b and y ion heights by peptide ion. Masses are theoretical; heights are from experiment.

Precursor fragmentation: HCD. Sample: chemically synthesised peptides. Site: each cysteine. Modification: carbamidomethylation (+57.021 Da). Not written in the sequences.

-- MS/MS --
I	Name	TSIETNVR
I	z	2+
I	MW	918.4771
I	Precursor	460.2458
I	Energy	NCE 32
Product m/z | INTENSITY | ion
---: | ---: | ---:
175.119 | 8 | y1
189.087 | 22 | b2
274.187 | 3 | y2
366.206 | 2 | y6++
388.230 | 6 | y3
489.278 | 48 | y4
618.321 | 100 | y5
731.405 | 63 | y6
818.437 | 18 | y7

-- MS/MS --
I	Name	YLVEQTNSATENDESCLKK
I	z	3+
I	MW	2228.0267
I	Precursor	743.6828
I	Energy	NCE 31
Product m/z | INTENSITY | ion
---: | ---: | ---:
147.113 | 11 | y1
275.208 | 12 | y2
277.155 | 100 | b2
376.223 | 12 | b3
388.292 | 4 | y3
440.216 | 5 | y7++
505.266 | 3 | b4
548.323 | 7 | y4
561.758 | 5 | y9++
612.282 | 7 | y10++
633.324 | 3 | b5
635.354 | 13 | y5
647.801 | 4 | y11++
691.317 | 10 | y12++
734.372 | 8 | b6
748.338 | 13 | y13++
764.397 | 18 | y6
798.862 | 21 | y14++
862.891 | 21 | y15++
879.424 | 10 | y7
927.413 | 31 | y16++
976.947 | 39 | y17++
993.467 | 27 | y8
1033.489 | 8 | y18++
1122.510 | 17 | y9
1223.557 | 34 | y10
1294.594 | 16 | y11
1381.626 | 17 | y12
1495.669 | 11 | y13
1596.717 | 6 | y14

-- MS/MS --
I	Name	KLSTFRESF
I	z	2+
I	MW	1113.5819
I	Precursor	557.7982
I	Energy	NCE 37
Product m/z | INTENSITY | ion
---: | ---: | ---:
166.086 | 4 | y1
242.186 | 6 | b2
253.118 | 1 | y2
538.262 | 4 | y4
685.330 | 7 | y5
786.378 | 13 | y6
873.410 | 100 | y7
986.494 | 54 | y8

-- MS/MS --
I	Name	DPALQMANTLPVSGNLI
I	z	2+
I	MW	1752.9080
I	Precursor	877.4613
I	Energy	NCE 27
Product m/z | INTENSITY | ion
---: | ---: | ---:
245.186 | 17 | y2
284.124 | 26 | b3
397.208 | 15 | b4
503.282 | 13 | y5
525.267 | 21 | b5
656.307 | 17 | b6
699.404 | 100 | y7
727.344 | 18 | b7
841.387 | 8 | b8
942.435 | 22 | b9
1055.519 | 68 | b10

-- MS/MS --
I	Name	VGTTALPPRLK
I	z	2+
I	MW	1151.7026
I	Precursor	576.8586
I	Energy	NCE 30
Product m/z | INTENSITY | ion
---: | ---: | ---:
147.113 | 9 | y1
157.097 | 3 | b2
258.145 | 4 | b3
305.705 | 2 | y5++
430.230 | 6 | b5
448.290 | 3 | y8++
498.814 | 4 | y9++
513.351 | 3 | y4
527.324 | 3 | y10++
543.314 | 5 | b6
610.404 | 100 | y5
723.488 | 23 | y6
794.525 | 15 | y7
895.572 | 8 | y8
1053.641 | 3 | y10

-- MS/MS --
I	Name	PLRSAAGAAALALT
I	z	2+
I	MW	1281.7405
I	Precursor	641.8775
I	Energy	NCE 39
Product m/z | INTENSITY | ion
---: | ---: | ---:
120.066 | 6 | y1
211.144 | 3 | b2
233.150 | 11 | y2
327.190 | 5 | b7++
362.709 | 48 | b8++
367.245 | 5 | b3
398.227 | 80 | b9++
433.746 | 24 | b10++
490.288 | 2 | b11++
525.314 | 3 | b5
596.352 | 5 | b6
653.373 | 9 | b7
724.410 | 36 | b8
795.447 | 49 | b9
866.484 | 100 | b10
979.568 | 14 | b11
1050.605 | 16 | b12

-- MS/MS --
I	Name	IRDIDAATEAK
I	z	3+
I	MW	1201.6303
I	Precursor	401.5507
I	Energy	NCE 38
Product m/z | INTENSITY | ion
---: | ---: | ---:
147.113 | 29 | y1
193.113 | 6 | b3++
218.150 | 60 | y2
270.192 | 10 | b2
307.169 | 2 | b5++
347.193 | 10 | y3
385.219 | 72 | b3
448.240 | 31 | y4
498.303 | 15 | b4
519.277 | 17 | y5
590.314 | 7 | y6
613.330 | 100 | b5
684.367 | 18 | b6
705.341 | 2 | y7
755.405 | 2 | b7

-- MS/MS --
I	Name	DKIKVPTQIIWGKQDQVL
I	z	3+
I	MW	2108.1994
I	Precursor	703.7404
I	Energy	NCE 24
Product m/z | INTENSITY | ion
---: | ---: | ---:
132.102 | 26 | y1
231.170 | 30 | y2
244.129 | 9 | b2
357.213 | 9 | b3
455.771 | 22 | b8++
487.259 | 13 | y8++
512.313 | 74 | b9++
543.801 | 4 | y9++
568.856 | 48 | b10++
584.377 | 22 | b5
661.895 | 17 | b11++
690.406 | 4 | b12++
787.431 | 35 | y7
818.483 | 4 | b14++
875.996 | 13 | b15++
877.004 | 4 | y15++
910.536 | 13 | b8
940.025 | 100 | b16++
973.510 | 48 | y8
989.560 | 30 | b17++
1023.620 | 17 | b9
1086.594 | 13 | y9
1136.704 | 13 | b10

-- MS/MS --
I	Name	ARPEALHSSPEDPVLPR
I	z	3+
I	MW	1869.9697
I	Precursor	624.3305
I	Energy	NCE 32
Product m/z | INTENSITY | ion
---: | ---: | ---:
175.119 | 2 | y1
228.146 | 5 | b2
272.172 | 7 | y2
291.192 | 3 | y5++
385.256 | 4 | y3
388.214 | 38 | b7++
431.730 | 28 | b8++
454.241 | 3 | b4
461.753 | 27 | y8++
475.246 | 18 | b9++
484.324 | 2 | y4
505.269 | 2 | y9++
523.773 | 2 | b10++
525.278 | 9 | b5
581.377 | 100 | y5
588.294 | 7 | b11++
617.315 | 5 | y11++
638.362 | 58 | b6
645.807 | 30 | b12++
694.334 | 3 | b13++
696.404 | 13 | y6
743.868 | 2 | b14++
775.421 | 14 | b7
800.410 | 1 | b15++
822.423 | 4 | y15++
825.446 | 7 | y7
862.453 | 5 | b8
922.499 | 53 | y8
949.485 | 11 | b9
1009.531 | 15 | y9
1096.563 | 19 | y10

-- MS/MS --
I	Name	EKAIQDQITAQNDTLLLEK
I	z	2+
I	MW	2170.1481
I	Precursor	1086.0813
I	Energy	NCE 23
Product m/z | INTENSITY | ion
---: | ---: | ---:
147.113 | 7 | y1
258.145 | 23 | b2
276.155 | 31 | y2
329.182 | 18 | b3
389.239 | 44 | y3
442.266 | 27 | b4
502.324 | 29 | y4
570.325 | 17 | b5
615.408 | 8 | y5
685.352 | 55 | b6
716.455 | 37 | y6
778.881 | 5 | b14++
813.410 | 20 | b7
831.482 | 8 | y7
835.423 | 10 | b15++
891.965 | 17 | b16++
921.994 | 7 | y16++
926.494 | 56 | b8
945.525 | 26 | y8
948.507 | 18 | b17++
957.513 | 15 | y17++
1013.029 | 34 | b18++
1021.560 | 18 | y18++
1027.542 | 26 | b9
1073.584 | 40 | y9
1098.579 | 31 | b10
1144.621 | 47 | y10
1226.638 | 15 | b11
1245.668 | 100 | y11
1358.753 | 24 | y12
1455.707 | 28 | b13
1486.811 | 41 | y13
1601.838 | 32 | y14
1669.839 | 12 | b15
1729.897 | 27 | y15
1782.923 | 20 | b16
1842.981 | 10 | y16
1896.007 | 9 | b17
1914.018 | 4 | y17

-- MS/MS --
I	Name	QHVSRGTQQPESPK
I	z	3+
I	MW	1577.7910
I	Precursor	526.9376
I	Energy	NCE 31
Product m/z | INTENSITY | ion
---: | ---: | ---:
147.113 | 8 | y1
244.166 | 35 | y2
266.125 | 4 | b2
279.150 | 8 | y5++
331.198 | 19 | y3
447.731 | 12 | b8++
557.293 | 42 | y5
564.294 | 4 | y10++
607.810 | 58 | y11++
657.344 | 100 | y12++
668.324 | 8 | b12++
685.352 | 4 | y6
716.850 | 4 | b13++
725.873 | 8 | y13++
971.479 | 4 | y9

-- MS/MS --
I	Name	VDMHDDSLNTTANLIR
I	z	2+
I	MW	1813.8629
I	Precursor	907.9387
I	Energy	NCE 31
Product m/z | INTENSITY | ion
---: | ---: | ---:
175.119 | 28 | y1
215.103 | 11 | b2
288.203 | 10 | y2
401.287 | 7 | y3
483.202 | 19 | b4
515.330 | 10 | y4
586.367 | 14 | y5
598.229 | 25 | b5
687.415 | 18 | y6
713.256 | 17 | b6
735.371 | 81 | y13++
788.462 | 29 | y7
800.288 | 14 | b7
800.891 | 40 | y14++
858.404 | 16 | y15++
902.505 | 56 | y8
913.372 | 6 | b8
1015.589 | 28 | y9
1027.415 | 7 | b9
1102.621 | 50 | y10
1128.463 | 2 | b10
1217.648 | 59 | y11
1300.547 | 2 | b12
1332.675 | 100 | y12
1414.590 | 3 | b13
1469.734 | 12 | y13

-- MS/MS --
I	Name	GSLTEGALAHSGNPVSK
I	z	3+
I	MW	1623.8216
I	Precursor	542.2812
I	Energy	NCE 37
Product m/z | INTENSITY | ion
---: | ---: | ---:
145.061 | 21 | b2
147.113 | 29 | y1
234.145 | 100 | y2
258.145 | 9 | b3
333.213 | 6 | y3
359.193 | 10 | b4
413.214 | 36 | y8++
430.266 | 44 | y4
448.733 | 17 | y9++
505.275 | 15 | y10++
540.793 | 8 | y11++
544.309 | 5 | y5
569.304 | 42 | y12++
598.289 | 3 | b13++
601.330 | 21 | y6
616.294 | 2 | b7
633.826 | 20 | y13++
684.349 | 28 | y14++
688.362 | 60 | y7
740.891 | 2 | y15++
825.421 | 49 | y8
896.458 | 34 | y9
1009.543 | 11 | y10
1080.580 | 2 | y11
1137.601 | 9 | y12